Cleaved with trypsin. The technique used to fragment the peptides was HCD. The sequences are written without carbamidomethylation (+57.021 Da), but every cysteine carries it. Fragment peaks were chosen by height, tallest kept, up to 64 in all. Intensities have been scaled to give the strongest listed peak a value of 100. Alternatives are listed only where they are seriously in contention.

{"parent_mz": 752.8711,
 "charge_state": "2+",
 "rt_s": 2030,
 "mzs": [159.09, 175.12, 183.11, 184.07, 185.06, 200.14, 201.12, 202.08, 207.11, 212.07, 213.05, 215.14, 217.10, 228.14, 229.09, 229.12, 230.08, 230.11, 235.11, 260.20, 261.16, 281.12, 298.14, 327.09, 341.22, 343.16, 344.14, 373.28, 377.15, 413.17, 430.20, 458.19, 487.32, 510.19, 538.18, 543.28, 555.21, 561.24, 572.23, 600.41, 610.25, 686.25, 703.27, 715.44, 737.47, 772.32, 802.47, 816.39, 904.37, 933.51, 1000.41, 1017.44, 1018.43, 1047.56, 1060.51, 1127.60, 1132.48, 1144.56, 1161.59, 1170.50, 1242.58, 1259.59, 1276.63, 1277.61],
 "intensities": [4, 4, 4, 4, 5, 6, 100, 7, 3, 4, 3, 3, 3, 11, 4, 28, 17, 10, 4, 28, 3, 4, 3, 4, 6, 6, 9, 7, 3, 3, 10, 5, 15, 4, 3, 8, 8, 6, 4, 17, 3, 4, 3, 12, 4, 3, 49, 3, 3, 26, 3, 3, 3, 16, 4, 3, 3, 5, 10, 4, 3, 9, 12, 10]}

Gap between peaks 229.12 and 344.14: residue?
Here the gap is 115.02, a match for aspartate (D) with its residue mass of 115.03.

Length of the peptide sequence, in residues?
The peptide is 13 residues long.

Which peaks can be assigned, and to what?
a2: 201.12
y7: 802.47
b2: 229.12
y2: 260.20
y8: 933.51
internal DN: 230.08
y5: 600.41
y9: 1047.56
y4: 487.32
y11: 1276.63
y6: 715.44
internal LN: 228.14
y10: 1161.59
a4: 430.20
b3: 344.14
y11-NH3: 1259.59
b5-NH3: 555.21
internal DN-CO: 202.08
y3: 373.28
internal LDN: 343.16
internal LNI: 341.22
internal LN-CO: 200.14
y10-NH3: 1144.56
b4: 458.19
b5: 572.23
internal NN: 229.09
b6-NH3: 686.25
b6: 703.27
b10: 1132.48
b9: 1018.43
b9-H2O: 1000.41

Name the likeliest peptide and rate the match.
1. DLDNNMSDLNILK, probability 0.99

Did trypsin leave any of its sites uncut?
None were missed.

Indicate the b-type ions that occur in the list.
b2, b3, b4, b5, b6, b9 and b10.

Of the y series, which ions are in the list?
y2, y3, y4, y5, y6, y7, y8, y9, y10 and y11.